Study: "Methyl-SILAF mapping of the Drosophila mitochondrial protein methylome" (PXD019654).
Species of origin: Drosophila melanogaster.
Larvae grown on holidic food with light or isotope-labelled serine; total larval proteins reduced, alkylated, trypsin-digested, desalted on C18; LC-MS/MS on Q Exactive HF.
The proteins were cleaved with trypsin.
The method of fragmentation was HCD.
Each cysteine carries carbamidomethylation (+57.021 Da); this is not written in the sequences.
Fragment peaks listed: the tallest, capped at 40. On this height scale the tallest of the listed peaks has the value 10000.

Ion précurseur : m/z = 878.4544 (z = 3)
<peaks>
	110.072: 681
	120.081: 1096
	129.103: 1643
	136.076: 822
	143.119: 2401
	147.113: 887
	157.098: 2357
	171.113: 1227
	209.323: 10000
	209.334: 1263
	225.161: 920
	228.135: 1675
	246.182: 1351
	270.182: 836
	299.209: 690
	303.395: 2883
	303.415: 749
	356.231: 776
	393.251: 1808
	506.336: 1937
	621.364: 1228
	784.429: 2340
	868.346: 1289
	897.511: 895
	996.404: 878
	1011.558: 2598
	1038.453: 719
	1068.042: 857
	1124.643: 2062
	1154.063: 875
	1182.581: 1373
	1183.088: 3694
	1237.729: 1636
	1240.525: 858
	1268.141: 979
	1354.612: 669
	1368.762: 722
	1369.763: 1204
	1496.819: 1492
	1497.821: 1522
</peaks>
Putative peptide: VGLGGDGEDTHVQMLLNLYDLFVK, high
Calculated monoisotopic mass: 2632.3207 Da
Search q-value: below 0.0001
Stretches of unproven order: V1-G2, G5-D6, G7-H11
Peak identities:
110.072  H immonium
120.081  F immonium
129.103  a2
136.076  Y immonium
143.119  int(GL-CO)
147.113  y1
157.098  b2
171.113  int(GL)
228.135  int(VQ)
246.182  y2
270.182  b3
393.251  y3
506.336  y4
621.364  y5
784.429  y6
897.511  y7
1011.558  y8
1038.453  b11
1068.042  y18(2+)
1124.643  y9
1154.063  y20(2+)
1182.581  y21(2+)
1183.088  y21(2+) isotope
1237.729  y10
1368.762  y11
1369.763  y11 isotope
1496.819  y12
1497.821  y12 isotope